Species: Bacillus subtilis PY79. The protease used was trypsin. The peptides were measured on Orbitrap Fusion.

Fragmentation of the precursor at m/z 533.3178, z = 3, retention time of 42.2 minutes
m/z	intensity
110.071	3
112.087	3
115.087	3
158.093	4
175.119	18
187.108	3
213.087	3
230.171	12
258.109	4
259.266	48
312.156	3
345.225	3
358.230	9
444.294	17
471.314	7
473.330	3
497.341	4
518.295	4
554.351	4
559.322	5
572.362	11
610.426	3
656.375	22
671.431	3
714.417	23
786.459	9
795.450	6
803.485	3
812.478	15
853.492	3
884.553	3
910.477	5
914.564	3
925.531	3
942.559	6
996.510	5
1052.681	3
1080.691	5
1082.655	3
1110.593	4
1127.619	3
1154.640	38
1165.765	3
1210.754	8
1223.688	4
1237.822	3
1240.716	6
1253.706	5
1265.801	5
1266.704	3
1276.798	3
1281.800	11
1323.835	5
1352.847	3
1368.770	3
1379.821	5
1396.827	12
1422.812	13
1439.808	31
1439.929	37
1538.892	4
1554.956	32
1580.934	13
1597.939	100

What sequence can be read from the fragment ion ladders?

The neutral mass calculated from the precursor m/z 533.3178 and charge 3+ is 1596.932 Da.

y series (read from the C-terminus; start 19.018, water plus a proton):
y1 175.119: +156.101 = R
y3 345.225: +170.106 = a gap that could be A + V, or G + L/I
y4 444.294: +99.069 = V
y5 559.322: +115.028 = D
y6 656.375: +97.053 = P
y7 812.478: +156.103 = R
y? 1127.619: +315.141 = a gap that could be E + W
Beyond the last y ion, up to the whole peptide (MH+): 470.32 = a gap that could be L/I + Q, after taking off the terminal +229.16

b series | from N-terminus | start H+ (1.007):
b1 358.230: +357.223 = Q with the terminal +229.16
b2 471.314: +113.084 = L/I
b3 572.362: +101.048 = T
b4 671.431: +99.069 = V
b5 786.459: +115.028 = D
b6 942.559: +156.100 = R
b8 1154.640: +212.081 = a gap that could be D + P
b9 1253.706: +99.066 = V
Gap from the last b ion to MH+ - H2O: 326.22 = a gap, not read here

Partial sequence: (tmt)-QLTVDRPDV[gap 170.106]R. Read L as L or I.

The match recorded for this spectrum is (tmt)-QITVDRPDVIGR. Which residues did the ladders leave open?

- IG: calculated 170.106, observed 170.106
Its calculated mass is 1596.915 Da, and the precursor gives 1596.932.

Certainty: probable, 90%
Annotation:
m/z 175.119: y1+
m/z 345.225: y3+
m/z 444.294: y4+
m/z 559.322: y5+
m/z 656.375: y6+
m/z 812.478: y7+
m/z 1127.619: y10+
m/z 358.230: b1+
m/z 471.314: b2+
m/z 572.362: b3+
m/z 671.431: b4+
m/z 786.459: b5+
m/z 942.559: b6+
m/z 1154.640: b8+
m/z 1253.706: b9+
m/z 158.093: y1-NH3+
m/z 795.450: y7-NH3+
m/z 910.477: y8-NH3+
m/z 1110.593: y10-NH3+
m/z 1223.688: y11-NH3+
m/z 554.351: b3-H2O+
m/z 925.531: b6-NH3+
m/z 914.564: a6+
m/z 312.156: int. PDV
m/z 112.087: Imm-R-NH3
m/z 230.171: tag ion